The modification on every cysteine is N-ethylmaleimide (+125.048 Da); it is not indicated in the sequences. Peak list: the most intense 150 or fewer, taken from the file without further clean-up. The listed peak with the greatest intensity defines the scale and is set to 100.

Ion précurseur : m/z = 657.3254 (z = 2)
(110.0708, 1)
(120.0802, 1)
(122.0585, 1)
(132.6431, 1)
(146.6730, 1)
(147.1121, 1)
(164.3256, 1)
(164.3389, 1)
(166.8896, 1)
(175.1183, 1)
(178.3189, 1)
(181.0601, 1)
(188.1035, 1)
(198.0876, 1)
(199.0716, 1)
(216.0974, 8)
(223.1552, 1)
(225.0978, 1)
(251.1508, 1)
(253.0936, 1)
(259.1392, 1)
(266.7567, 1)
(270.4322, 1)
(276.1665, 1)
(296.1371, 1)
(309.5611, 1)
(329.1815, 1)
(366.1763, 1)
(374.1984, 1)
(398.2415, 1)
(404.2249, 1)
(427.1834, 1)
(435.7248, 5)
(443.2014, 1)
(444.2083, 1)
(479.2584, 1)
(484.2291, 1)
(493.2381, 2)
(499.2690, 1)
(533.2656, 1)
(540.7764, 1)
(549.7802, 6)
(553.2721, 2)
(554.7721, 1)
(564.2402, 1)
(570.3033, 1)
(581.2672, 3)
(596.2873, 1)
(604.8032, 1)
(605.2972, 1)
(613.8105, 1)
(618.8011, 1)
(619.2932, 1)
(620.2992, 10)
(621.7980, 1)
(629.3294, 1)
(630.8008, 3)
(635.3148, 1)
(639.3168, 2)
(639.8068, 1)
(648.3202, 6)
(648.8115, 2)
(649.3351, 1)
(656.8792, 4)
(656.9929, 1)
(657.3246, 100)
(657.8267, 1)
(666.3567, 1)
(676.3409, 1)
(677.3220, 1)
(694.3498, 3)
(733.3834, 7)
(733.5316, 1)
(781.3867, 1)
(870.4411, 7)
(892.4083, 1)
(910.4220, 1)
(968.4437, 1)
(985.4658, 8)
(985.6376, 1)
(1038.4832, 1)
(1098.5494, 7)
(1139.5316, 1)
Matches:
1. SQLDHLSEQTR | very high
Modifications: none
Molecular formula: C53H88N18O21
Theoretical neutral mass: 1312.6371 Da
Explained intensity: 91%
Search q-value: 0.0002
Fragment matches:
| m/z | ion |
|---|---|
| 110.0708 | Imm-H |
| 175.1183 | y1 |
| 188.1035 | a2 |
| 198.0876 | b2-H2O |
| 199.0716 | b2-NH3 |
| 216.0974 | b2 |
| 223.1552 | internal-HL-CO |
| 225.0978 | internal-DH-CO |
| 251.1508 | internal-HL |
| 253.0936 | internal-DH |
| 259.1392 | y2-NH3 |
| 276.1665 | y2 |
| 329.1815 | b3 |
| 366.1763 | internal-LDH |
| 404.2249 | y3 |
| 427.1834 | b4-NH3 |
| 435.7248 | y7++ |
| 444.2083 | b4 |
| 479.2584 | internal-LDHL |
| 484.2291 | y8-H2O++ |
| 493.2381 | y8++ |
| 533.2656 | y4 |
| 540.7764 | y9-H2O++ |
| 549.7802 | y9++ |
| 553.2721 | a5 |
| 564.2402 | b5-NH3 |
| 581.2672 | b5 |
| 604.8032 | y10-H2O++ |
| 605.2972 | y10-NH3++ |
| 613.8105 | y10++ |
| 620.2992 | y5 |
| 648.3202 | precursor-H2O++ |
| 648.8115 | precursor-NH3++ |
| 657.3246 | precursor++ |
| 657.8267 | precursor++ isotope |
| 666.3567 | a6 |
| 676.3409 | b6-H2O |
| 677.3220 | b6-NH3 |
| 694.3498 | b6 |
| 733.3834 | y6 |
| 781.3867 | b7 |
| 870.4411 | y7 |
| 892.4083 | b8-H2O |
| 910.4220 | b8 |
| 968.4437 | y8-NH3 |
| 985.4658 | y8 |
| 1038.4832 | b9 |
| 1098.5494 | y9 |
| 1139.5316 | b10 |

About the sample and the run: Species in the dataset: Yarrowia lipolytica and Rhodotorula toruloides. The sample: strain: IFO0880; material: cells; method: label-free data-dependent acquisition, Orbitrap Fusion Lumos. Enzyme used for proteolysis: trypsin. Fragmented by HCD.